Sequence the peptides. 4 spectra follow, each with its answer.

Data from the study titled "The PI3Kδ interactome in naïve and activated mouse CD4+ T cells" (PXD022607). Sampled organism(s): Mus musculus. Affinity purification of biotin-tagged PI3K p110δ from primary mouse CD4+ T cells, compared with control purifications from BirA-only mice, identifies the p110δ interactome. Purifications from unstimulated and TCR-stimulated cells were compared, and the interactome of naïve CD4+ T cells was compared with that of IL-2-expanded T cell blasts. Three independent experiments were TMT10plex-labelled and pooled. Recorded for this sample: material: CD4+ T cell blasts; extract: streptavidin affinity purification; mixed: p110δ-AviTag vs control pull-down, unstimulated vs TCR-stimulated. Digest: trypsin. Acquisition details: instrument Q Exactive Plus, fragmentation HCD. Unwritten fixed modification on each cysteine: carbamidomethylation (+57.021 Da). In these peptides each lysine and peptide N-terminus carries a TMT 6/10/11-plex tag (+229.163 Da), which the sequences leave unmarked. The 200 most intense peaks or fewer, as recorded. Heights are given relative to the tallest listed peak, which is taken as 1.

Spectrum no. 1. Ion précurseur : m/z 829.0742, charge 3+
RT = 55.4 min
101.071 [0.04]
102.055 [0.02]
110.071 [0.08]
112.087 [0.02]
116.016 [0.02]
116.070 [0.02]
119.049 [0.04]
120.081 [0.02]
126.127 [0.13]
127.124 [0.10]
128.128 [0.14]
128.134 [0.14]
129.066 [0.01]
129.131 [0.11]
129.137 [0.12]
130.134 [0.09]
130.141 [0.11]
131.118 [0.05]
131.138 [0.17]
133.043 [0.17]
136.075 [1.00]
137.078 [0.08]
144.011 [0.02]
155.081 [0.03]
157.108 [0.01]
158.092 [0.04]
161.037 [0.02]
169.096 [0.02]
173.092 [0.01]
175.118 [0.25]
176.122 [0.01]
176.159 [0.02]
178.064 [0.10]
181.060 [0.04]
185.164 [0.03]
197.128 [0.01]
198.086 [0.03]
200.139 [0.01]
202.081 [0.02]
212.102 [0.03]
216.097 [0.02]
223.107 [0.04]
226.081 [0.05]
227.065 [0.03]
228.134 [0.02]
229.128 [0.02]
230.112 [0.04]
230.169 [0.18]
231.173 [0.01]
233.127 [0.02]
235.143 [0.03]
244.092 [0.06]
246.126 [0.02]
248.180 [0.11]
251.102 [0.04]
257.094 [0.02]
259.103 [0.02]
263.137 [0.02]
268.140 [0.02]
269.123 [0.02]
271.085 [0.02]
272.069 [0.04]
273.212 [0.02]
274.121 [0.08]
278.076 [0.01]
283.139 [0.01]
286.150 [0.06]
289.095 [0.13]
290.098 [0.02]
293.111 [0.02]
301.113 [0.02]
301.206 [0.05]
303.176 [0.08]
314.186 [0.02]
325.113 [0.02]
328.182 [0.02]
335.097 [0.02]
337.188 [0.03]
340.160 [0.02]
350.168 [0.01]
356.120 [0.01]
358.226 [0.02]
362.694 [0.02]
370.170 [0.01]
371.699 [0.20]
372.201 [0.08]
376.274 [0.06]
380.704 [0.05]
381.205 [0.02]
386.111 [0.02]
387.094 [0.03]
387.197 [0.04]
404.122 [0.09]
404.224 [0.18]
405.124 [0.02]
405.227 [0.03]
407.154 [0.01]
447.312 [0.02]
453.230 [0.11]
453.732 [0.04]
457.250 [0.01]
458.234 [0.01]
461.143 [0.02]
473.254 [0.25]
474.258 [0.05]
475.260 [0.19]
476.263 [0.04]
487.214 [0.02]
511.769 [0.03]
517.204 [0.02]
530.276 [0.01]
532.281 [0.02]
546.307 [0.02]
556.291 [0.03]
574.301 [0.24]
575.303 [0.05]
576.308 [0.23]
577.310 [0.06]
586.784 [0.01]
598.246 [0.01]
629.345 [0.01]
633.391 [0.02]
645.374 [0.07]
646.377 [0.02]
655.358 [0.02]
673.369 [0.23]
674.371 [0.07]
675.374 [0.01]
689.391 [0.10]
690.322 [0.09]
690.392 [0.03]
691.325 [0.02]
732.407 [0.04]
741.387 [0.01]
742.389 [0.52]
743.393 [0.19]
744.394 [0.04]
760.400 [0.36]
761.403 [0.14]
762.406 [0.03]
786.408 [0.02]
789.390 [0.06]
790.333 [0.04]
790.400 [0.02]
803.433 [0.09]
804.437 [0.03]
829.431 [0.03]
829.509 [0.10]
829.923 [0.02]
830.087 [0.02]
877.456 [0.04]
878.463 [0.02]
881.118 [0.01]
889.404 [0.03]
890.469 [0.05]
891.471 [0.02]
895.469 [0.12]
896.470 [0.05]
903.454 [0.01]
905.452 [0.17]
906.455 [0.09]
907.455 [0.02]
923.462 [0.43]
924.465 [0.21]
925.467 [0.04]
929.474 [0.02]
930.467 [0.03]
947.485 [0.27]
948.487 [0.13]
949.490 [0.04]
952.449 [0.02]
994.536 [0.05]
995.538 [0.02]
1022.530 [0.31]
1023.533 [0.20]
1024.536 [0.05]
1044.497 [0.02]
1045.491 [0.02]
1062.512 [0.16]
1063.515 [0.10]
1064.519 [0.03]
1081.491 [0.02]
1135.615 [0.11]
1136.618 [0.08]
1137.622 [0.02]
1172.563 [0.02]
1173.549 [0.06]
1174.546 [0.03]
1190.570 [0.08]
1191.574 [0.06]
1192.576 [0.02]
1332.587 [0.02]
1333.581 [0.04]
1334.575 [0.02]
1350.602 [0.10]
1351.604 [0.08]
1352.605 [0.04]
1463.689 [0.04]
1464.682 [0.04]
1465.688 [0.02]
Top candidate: AGDTVSYVICQDGSNLTATQR - high
Modified residues: only the fixed ones | Chemical formula: C100[13C]4H170N29[15N]O38S | Matched intensity: 82% | Taxon: Mus musculus
Identified fragments: 101.071: imm(Q), 112.087: imm(R-17), 126.127: reporter, 127.124: reporter, 128.128: reporter, 128.134: reporter, 129.131: reporter, 129.137: reporter, 130.134: reporter, 130.141: reporter, 131.138: reporter, 133.043: imm(C(cam)), 136.075: imm(Y), 137.078: imm(Y) iso1, 155.081: int TA-18, 157.108: y1-18, 158.092: y1-17, 173.092: int TA, 175.118: y1, 176.122: y1 iso1, 200.139: int NL-28, 202.081: int SN, 212.102: int TQ-18, 216.097: int QD-28, 223.107: int SY-28, 228.134: int NL, 229.128: y4-18^2+, 230.112: int TQ, 230.169: intact tag, 231.173: intact tag iso1, 235.143: int YV-28, 244.092: int QD, 246.126: int IC-28, 251.102: int SY, 259.103: int GSN, 263.137: int YV, 273.212: a1, 274.121: int IC, 286.150: y2-17, 289.095: int CQ, 290.098: int CQ iso1, 301.113: int QDG, 301.206: b1, 303.176: y2, 350.168: int VSY, 358.226: b2, 387.197: y3-17, 404.122: int CQD, 404.224: y3, 405.124: int CQD iso1, 405.227: y3 iso1, 457.250: y4-18, 458.234: y4-17, 461.143: int CQDG, 473.254: b3, 474.258: b3 iso1, 475.260: y4, 476.263: y4 iso1, 517.204: int ICQD, 546.307: a4, 556.291: b4-18, 574.301: b4, 575.303: b4 iso1, 576.308: y5, 577.310: y5 iso1, 586.784: y11-18^2+, 645.374: a5, 646.377: a5 iso1, 655.358: b5-18, 673.369: b5, 674.371: b5 iso1, 675.374: b5 iso2, 689.391: y6, 690.392: y6 iso1, 732.407: a6, 742.389: b6-18, 743.393: b6-18 iso1, 744.394: b6-18 iso2, 760.400: b6, 761.403: b6 iso1, 762.406: b6 iso2, 786.408: y7-17, 803.433: y7, 804.437: y7 iso1, 890.469: y8, 891.471: y8 iso1, 895.469: a7, 896.470: a7 iso1, 905.452: b7-18, 906.455: b7-18 iso1, 907.455: b7-18 iso2, 923.462: b7, 924.465: b7 iso1, 925.467: b7 iso2, 929.474: y9-18, 930.467: y9-17, 947.485: y9, 948.487: y9 iso1, 949.490: y9 iso2, 994.536: a8, 995.538: a8 iso1, 1022.530: b8, 1023.533: b8 iso1, 1024.536: b8 iso2, 1044.497: y10-18, 1045.491: y10-17, 1062.512: y10, 1063.515: y10 iso1, 1064.519: y10 iso2, 1135.615: b9, 1136.618: b9 iso1, 1137.622: b9 iso2, 1172.563: y11-18, 1173.549: y11-17, 1174.546: y11-17 iso1, 1190.570: y11, 1191.574: y11 iso1, 1192.576: y11 iso2, 1332.587: y12-18, 1333.581: y12-17, 1334.575: y12-17 iso1, 1350.602: y12, 1351.604: y12 iso1, 1352.605: y12 iso2, 1463.689: y13, 1464.682: y13 iso1, 1465.688: y13 iso2

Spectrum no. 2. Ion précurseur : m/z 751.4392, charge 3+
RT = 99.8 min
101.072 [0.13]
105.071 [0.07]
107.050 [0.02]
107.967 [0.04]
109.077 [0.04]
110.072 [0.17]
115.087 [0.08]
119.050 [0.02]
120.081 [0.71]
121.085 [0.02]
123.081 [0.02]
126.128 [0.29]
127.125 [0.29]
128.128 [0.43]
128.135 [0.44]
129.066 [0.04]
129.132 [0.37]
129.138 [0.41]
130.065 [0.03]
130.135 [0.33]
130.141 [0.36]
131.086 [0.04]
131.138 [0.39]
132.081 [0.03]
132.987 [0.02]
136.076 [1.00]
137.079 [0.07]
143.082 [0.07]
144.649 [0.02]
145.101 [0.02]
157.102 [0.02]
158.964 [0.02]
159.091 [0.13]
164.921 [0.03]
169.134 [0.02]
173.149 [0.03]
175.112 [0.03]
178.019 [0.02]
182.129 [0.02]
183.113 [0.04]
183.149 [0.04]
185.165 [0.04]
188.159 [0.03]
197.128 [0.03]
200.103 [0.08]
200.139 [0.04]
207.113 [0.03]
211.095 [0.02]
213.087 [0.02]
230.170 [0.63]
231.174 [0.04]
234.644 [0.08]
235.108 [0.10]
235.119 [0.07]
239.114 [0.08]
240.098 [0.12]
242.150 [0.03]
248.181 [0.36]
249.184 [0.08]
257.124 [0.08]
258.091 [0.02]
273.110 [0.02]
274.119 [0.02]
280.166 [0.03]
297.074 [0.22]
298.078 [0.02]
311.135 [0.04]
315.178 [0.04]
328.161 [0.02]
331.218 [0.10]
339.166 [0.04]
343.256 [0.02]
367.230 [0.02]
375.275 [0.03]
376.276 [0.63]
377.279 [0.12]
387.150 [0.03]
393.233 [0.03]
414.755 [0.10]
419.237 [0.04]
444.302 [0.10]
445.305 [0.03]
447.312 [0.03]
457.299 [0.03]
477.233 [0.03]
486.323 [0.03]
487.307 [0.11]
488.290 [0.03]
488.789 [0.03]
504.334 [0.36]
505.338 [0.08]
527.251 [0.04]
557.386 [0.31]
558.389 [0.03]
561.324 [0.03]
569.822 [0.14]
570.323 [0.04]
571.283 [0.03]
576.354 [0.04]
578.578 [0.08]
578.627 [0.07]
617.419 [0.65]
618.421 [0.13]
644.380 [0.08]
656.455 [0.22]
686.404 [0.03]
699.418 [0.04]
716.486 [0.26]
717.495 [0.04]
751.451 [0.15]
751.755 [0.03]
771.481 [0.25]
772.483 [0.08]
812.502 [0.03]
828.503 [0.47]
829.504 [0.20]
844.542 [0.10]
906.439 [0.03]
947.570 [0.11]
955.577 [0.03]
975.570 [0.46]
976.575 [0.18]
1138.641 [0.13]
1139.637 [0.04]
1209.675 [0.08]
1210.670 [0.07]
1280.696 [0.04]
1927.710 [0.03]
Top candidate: TLLVDGFYAAQQVLQK - high
Modified residues: only the fixed ones | Chemical formula: C99[13C]8H172N22[15N]2O28 | Matched intensity: 76% | Taxon: Mus musculus
Identified fragments: 101.072: imm(Q), 115.087: int AA-28, 120.081: imm(F), 121.085: imm(F) iso1, 126.128: reporter, 127.125: reporter, 128.128: reporter, 128.135: reporter, 129.132: reporter, 129.138: reporter, 130.135: reporter, 130.141: reporter, 131.138: reporter, 136.076: imm(Y), 137.079: imm(Y) iso1, 143.082: int AA, 200.103: int AQ, 207.113: int YA-28, 230.170: intact tag, 231.174: intact tag iso1, 235.108: int YA, 242.150: int LQ, 257.124: int QQ, 328.161: int AQQ, 331.218: b1, 376.276: y1, 377.279: y1 iso1, 444.302: b2, 445.305: b2 iso1, 486.323: y2-18, 487.307: y2-17, 504.334: y2, 505.338: y2 iso1, 557.386: b3, 558.389: b3 iso1, 617.419: y3, 618.421: y3 iso1, 656.455: b4, 716.486: y4, 717.495: y4 iso1, 771.481: b5, 772.483: b5 iso1, 828.503: b6, 829.504: b6 iso1, 844.542: y5, 947.570: a7, 955.577: y6-17, 975.570: b7, 976.575: b7 iso1, 1138.641: b8, 1139.637: b8 iso1, 1209.675: b9, 1210.670: b9 iso1

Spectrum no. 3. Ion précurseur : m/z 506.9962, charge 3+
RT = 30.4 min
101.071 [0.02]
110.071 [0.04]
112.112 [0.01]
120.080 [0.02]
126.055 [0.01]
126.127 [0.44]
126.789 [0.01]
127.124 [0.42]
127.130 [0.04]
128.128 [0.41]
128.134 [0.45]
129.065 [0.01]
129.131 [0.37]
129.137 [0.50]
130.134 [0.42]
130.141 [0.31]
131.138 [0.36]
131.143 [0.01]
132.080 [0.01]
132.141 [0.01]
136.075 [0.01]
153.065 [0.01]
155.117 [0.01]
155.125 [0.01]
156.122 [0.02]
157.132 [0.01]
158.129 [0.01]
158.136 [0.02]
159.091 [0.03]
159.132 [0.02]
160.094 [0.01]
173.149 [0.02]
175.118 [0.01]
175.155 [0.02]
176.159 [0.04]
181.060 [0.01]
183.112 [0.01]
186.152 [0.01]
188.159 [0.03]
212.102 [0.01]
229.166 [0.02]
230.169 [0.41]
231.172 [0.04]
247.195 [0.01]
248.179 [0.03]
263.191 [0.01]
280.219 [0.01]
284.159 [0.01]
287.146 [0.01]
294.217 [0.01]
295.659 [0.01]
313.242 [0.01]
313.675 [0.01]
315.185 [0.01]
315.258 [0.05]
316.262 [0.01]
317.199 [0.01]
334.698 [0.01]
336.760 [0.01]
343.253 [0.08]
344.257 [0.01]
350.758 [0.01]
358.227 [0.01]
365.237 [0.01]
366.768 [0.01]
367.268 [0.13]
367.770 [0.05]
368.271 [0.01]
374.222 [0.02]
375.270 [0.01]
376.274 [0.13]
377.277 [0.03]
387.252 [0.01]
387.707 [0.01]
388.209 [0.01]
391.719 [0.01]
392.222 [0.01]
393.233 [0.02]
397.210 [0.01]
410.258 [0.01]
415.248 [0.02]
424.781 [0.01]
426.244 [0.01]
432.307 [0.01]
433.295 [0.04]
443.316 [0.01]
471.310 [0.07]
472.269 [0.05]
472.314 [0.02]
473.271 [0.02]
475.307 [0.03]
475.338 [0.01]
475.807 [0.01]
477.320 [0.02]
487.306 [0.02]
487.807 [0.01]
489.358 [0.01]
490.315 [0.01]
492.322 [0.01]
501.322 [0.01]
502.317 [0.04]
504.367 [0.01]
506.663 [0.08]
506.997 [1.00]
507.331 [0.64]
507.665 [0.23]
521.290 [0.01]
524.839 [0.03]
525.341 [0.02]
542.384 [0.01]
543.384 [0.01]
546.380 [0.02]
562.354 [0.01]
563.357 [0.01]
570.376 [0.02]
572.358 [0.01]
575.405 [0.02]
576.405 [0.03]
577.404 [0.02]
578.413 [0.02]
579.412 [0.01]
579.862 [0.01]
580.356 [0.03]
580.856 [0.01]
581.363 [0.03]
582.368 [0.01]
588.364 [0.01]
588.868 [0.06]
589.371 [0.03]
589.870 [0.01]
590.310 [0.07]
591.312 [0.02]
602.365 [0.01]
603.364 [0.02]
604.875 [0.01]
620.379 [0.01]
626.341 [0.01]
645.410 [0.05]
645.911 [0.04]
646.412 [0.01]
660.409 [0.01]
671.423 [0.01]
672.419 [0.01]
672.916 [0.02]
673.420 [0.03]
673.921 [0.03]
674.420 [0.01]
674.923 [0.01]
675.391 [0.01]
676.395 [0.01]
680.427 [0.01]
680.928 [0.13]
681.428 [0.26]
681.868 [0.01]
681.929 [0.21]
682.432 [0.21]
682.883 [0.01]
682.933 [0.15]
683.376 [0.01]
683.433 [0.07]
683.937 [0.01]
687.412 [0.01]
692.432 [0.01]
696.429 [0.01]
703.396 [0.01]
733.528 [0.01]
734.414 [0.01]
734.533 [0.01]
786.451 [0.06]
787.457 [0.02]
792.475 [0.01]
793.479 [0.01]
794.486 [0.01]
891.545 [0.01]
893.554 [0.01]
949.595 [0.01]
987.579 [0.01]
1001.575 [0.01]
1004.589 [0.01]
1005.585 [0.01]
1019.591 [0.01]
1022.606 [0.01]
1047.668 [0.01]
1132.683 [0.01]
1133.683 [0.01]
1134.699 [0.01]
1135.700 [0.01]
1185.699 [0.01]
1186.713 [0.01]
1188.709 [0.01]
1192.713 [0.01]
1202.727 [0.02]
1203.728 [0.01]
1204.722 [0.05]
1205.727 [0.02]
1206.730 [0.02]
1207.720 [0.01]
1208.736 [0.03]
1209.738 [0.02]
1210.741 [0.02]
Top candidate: LQVTDKK - high
Modified residues: only the fixed ones | Chemical formula: C60[13C]12H126N13[15N]3O18 | Matched intensity: 71% | Taxon: Mus musculus
Identified fragments: 101.071: imm(Q), 126.127: reporter, 127.124: reporter, 127.130: reporter, 128.128: reporter, 128.134: reporter, 129.131: reporter, 129.137: reporter, 130.134: reporter, 130.141: reporter, 131.138: reporter, 131.143: reporter, 132.141: reporter iso1, 230.169: intact tag, 231.172: intact tag iso1, 315.258: a1, 316.262: a1 iso1, 343.253: b1, 344.257: b1 iso1, 367.268: y2^2+, 367.770: y2^2+ iso1, 368.271: y2^2+ iso2, 376.274: y1, 377.277: y1 iso1, 424.781: y3^2+, 443.316: a2, 471.310: b2, 472.314: b2 iso1, 475.307: y4^2+, 475.807: y4^2+ iso1, 501.322: precursor-17^3+, 506.997: precursor^3+, 507.331: precursor^3+ iso1, 507.665: precursor^3+ iso2, 524.839: y5^2+, 525.341: y5^2+ iso1, 542.384: a3, 543.384: a3 iso1, 570.376: b3, 572.358: b6^2+, 579.862: y6-18^2+, 580.356: y6-17^2+, 580.856: y6-17^2+ iso1, 588.868: y6^2+, 589.371: y6^2+ iso1, 589.870: y6^2+ iso2, 671.423: b4, 733.528: y2, 734.533: y2 iso1, 786.451: b5, 787.457: b5 iso1, 949.595: y4

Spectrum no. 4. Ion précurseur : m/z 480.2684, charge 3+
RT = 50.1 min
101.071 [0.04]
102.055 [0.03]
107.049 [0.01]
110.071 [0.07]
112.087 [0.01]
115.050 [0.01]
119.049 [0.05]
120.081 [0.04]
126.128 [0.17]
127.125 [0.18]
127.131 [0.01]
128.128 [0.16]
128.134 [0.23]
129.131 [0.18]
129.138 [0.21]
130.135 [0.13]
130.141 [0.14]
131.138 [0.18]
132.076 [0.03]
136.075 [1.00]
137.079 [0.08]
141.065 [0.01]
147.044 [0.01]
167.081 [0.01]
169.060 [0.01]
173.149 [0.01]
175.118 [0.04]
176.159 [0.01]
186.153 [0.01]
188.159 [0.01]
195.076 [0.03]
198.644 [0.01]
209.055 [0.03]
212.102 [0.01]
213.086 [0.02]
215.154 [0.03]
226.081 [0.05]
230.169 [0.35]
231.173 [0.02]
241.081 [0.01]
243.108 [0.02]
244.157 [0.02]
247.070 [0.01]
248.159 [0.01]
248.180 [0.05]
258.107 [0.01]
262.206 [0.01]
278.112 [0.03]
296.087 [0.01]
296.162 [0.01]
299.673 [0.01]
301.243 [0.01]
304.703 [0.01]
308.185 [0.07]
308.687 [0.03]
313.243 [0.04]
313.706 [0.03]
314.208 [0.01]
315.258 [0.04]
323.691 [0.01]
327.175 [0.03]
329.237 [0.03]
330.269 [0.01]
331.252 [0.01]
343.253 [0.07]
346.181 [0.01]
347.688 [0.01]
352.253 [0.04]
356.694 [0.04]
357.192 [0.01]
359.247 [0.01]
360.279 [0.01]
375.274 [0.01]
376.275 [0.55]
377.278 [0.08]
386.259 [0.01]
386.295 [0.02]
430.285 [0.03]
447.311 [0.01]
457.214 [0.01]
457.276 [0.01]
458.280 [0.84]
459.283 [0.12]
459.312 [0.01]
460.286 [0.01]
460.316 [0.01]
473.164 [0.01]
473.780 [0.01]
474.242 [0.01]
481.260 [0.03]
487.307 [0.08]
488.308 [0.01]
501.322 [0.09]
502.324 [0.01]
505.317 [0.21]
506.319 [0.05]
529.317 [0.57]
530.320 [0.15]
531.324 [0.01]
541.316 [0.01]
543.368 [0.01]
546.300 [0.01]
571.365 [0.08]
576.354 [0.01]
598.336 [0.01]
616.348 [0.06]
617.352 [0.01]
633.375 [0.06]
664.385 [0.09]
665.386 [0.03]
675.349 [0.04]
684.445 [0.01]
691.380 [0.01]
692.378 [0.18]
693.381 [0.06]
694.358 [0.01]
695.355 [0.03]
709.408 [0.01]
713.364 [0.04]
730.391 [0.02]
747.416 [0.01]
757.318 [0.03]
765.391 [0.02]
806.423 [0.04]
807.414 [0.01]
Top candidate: LDAYNQEK - high
Modified residues: only the fixed ones | Chemical formula: C58[13C]8H105N13[15N]2O20 | Matched intensity: 83% | Taxon: Mus musculus
Identified fragments: 101.071: imm(Q), 102.055: imm(E), 126.128: reporter, 127.125: reporter, 127.131: reporter, 128.128: reporter, 128.134: reporter, 129.131: reporter, 129.138: reporter, 130.135: reporter, 130.141: reporter, 131.138: reporter, 136.075: imm(Y), 137.079: imm(Y) iso1, 230.169: intact tag, 231.173: intact tag iso1, 243.108: int NQ, 244.157: y2-18^2+, 258.107: int QE, 278.112: int YN, 308.185: y3-18^2+, 308.687: y3-18^2+ iso1, 315.258: a1, 343.253: b1, 359.247: y1-17, 376.275: y1, 377.278: y1 iso1, 430.285: a2, 458.280: b2, 459.283: b2 iso1, 460.286: b2 iso2, 487.307: y2-18, 488.308: y2-18 iso1, 501.322: a3, 502.324: a3 iso1, 505.317: y2, 506.319: y2 iso1, 529.317: b3, 530.320: b3 iso1, 531.324: b3 iso2, 616.348: y3-17, 617.352: y3-17 iso1, 633.375: y3, 664.385: a4, 665.386: a4 iso1, 692.378: b4, 693.381: b4 iso1, 730.391: y4-17, 747.416: y4, 806.423: b5